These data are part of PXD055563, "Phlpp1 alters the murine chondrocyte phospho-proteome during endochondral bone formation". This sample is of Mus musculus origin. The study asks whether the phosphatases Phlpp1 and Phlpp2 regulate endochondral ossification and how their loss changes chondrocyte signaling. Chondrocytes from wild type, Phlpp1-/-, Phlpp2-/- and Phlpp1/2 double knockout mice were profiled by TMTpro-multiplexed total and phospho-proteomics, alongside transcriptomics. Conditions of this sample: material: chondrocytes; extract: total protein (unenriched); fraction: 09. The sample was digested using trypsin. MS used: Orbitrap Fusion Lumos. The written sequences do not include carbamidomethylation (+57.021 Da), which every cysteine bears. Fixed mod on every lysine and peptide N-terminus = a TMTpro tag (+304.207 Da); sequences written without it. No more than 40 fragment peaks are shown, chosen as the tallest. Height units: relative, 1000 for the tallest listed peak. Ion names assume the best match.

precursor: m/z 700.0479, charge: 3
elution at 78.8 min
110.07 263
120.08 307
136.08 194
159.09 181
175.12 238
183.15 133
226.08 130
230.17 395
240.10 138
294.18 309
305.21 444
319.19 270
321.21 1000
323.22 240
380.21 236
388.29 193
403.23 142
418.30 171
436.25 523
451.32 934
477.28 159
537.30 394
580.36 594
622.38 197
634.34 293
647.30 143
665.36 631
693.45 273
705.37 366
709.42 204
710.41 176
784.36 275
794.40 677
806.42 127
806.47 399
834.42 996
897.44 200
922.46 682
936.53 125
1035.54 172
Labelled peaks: 120.08: imm(F) | 305.21: intact tag | 451.32: y1+ | 622.38: y4+ | 634.34: b3+ | 705.37: b4+ | 709.42: y5+ | 806.42: a5+ | 806.47: y6+ | 834.42: b5+
Sequence: AEEAEPITFPSGGGK (very strong)
Formula: C81[13C]14H150N18[15N]4O30
Mass error: -1.0 ppm
Intensity explained: 32%
Bond coverage: 7 of 14
Protein: Striatin-3 (Strn3, Q9ERG2)
Protein positions: 410-424
Organism: Mus musculus
Measured neutral mass: 2097.122 Da